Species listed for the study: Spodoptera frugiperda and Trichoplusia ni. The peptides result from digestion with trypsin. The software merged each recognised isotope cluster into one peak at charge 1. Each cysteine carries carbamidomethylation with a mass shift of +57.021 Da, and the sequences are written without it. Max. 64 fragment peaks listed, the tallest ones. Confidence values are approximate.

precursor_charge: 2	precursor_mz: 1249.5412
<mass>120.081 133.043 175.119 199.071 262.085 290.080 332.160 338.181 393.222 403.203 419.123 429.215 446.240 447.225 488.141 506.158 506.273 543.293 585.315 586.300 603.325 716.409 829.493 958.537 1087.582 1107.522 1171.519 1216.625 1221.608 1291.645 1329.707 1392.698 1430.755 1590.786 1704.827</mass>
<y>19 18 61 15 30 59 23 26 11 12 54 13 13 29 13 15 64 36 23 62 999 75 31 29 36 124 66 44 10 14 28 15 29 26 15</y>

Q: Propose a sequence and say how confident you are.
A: CEESSSNNCTLEEELLPPAYR (secure, 99%)

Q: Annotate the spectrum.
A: y5 603.33; y6 716.41; y4 506.27; y5-NH3 586.30; y1 175.12; b2 290.08; b3 419.12; y10 1216.63; y9 1087.58; y7 829.49; a2 262.09; y8 958.54; y12 1430.76; y11 1329.71; y13 1590.79; y2 338.18; int. PAY 332.16; a1 133.04; b4 506.16; y14 1704.83; int. PPAY 429.22; b4-H2O 488.14